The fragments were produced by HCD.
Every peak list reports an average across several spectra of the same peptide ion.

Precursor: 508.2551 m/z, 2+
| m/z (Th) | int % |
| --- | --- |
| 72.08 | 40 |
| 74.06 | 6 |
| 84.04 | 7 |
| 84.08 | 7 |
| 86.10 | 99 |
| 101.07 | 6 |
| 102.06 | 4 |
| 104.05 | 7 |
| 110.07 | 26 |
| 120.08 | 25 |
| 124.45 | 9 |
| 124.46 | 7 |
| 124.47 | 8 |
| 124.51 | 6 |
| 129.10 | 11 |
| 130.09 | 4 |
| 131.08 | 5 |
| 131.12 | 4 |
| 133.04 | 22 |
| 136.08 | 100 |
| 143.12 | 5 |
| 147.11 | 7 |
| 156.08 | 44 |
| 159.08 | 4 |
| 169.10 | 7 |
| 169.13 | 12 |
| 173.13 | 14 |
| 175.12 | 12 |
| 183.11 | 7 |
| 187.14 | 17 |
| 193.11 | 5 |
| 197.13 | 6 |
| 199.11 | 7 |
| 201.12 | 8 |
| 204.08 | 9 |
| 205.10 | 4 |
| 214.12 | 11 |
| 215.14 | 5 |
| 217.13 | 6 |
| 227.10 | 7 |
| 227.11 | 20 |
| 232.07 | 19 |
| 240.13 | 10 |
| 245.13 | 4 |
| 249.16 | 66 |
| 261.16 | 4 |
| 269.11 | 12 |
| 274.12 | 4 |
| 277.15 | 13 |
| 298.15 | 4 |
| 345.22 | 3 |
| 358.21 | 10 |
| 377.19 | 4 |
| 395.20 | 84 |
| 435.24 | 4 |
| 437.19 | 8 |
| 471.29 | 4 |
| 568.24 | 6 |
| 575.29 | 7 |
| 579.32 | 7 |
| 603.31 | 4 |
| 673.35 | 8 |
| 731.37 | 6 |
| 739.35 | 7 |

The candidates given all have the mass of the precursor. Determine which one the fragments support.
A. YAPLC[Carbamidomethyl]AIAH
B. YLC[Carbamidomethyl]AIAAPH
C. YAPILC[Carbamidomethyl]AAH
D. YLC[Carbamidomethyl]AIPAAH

Candidate D: YLC[Carbamidomethyl]AIPAAH. How many b and y ions match? 2 for A, 6 for B, 3 for C and 8 for D.

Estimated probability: 99%
Peak labels: [(86.10, "imm. L/I"), (110.07, "imm. H"), (133.04, "imm. C(cam)"), (136.08, "imm. Y"), (156.08, "y1"), (169.10, "int. PA"), (204.08, "int. C[Carbamidomethyl]A-CO"), (227.11, "y2"), (232.07, "int. C[Carbamidomethyl]A"), (240.13, "int. PAA"), (249.16, "a2"), (274.12, "int. LC[Carbamidomethyl]"), (277.15, "b2"), (298.15, "y3"), (377.19, "y4-H2O"), (395.20, "y4"), (437.19, "b3"), (579.32, "y6"), (739.35, "y7")]